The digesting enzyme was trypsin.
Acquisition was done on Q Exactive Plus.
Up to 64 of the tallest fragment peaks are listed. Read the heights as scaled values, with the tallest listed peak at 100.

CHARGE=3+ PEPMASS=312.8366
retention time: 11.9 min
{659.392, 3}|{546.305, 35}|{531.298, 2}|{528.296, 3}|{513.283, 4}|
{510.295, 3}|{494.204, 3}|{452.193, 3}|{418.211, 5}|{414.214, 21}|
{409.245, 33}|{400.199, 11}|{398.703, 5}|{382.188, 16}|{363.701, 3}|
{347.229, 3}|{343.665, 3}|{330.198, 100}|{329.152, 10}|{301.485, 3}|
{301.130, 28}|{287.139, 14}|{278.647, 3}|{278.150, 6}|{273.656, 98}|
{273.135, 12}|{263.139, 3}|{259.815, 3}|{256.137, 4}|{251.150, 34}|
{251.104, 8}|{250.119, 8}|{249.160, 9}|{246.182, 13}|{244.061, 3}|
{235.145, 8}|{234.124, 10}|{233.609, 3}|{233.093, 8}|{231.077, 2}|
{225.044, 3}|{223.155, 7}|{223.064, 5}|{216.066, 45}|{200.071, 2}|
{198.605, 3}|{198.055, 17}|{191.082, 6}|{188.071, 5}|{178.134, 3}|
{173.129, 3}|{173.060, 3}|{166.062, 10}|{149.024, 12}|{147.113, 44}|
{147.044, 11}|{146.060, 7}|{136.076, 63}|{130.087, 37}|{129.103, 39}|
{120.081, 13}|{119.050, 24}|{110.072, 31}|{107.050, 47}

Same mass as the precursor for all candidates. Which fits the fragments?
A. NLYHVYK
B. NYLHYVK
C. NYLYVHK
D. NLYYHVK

It is B, NYLHYVK. Counting the matched b and y ions gives 4 for A, 7 for B, 5 for C and 4 for D.

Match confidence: very strong
Peak identities: 110.072 = imm(H) | 129.103 = y1-H2O | 130.087 = y1-NH3 | 136.076 = imm(Y) | 147.113 = y1 | 223.155 = LH-CO internal | 235.145 = YV-CO internal | 246.182 = y2 | 250.119 = a2 | 251.150 = LH internal | 263.139 = YV internal | 273.135 = HY-CO internal | 273.656 = y4 2+ | 301.130 = HY internal | 330.198 = y5 2+ | 400.199 = HYV internal | 409.245 = y3 | 414.214 = YLH internal | 513.283 = LHYV internal | 528.296 = y4-H2O | 546.305 = y4 | 659.392 = y5